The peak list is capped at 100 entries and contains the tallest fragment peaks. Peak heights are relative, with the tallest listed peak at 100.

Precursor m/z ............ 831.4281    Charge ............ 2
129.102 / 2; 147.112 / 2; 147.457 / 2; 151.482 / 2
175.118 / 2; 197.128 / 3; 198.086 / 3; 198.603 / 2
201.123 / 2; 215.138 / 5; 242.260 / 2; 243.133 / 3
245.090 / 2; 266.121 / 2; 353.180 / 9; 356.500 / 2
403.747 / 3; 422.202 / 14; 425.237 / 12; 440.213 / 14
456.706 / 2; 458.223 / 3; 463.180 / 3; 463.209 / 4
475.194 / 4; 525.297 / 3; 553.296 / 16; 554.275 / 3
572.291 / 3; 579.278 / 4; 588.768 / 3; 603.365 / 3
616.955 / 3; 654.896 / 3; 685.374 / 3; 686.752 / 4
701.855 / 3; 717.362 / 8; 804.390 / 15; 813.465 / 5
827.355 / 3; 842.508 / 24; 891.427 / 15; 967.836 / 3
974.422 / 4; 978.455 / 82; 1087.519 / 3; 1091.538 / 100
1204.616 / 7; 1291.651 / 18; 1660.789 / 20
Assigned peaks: 175.118 [y1] | 717.362 [y7] | 804.390 [y8] | 891.427 [y9] | 978.455 [y10] | 1091.538 [y11] | 1204.616 [y12] | 1291.651 [y13] | 243.133 [b2] | 458.223 [b4] | 353.180 [b3-18] | 440.213 [b4-18] | 553.296 [b5-18] | 554.275 [b5-17] | 215.138 [a2] | 201.123 [internal-SI]
Shortlist:
1. ELQSIISSSGNGSLNR (99%)
PTMs: none | Theoretical neutral mass: 1660.8380 Da | Matched intensity: 66% | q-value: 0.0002 | Measured neutral mass: 1660.842 Da | Order not shown by the fragments: E1-L2, G10-N15

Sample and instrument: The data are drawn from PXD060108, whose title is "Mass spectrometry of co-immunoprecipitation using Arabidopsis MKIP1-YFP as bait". The sample originates from Arabidopsis thaliana. The sample: strain: Col-0; extract: anti-YFP co-immunoprecipitate. Protease for the digest: trypsin. Instrument | Q Exactive. These are deconvoluted peaks, so an ion of higher charge, the precursor included, can appear at its 1+ m/z.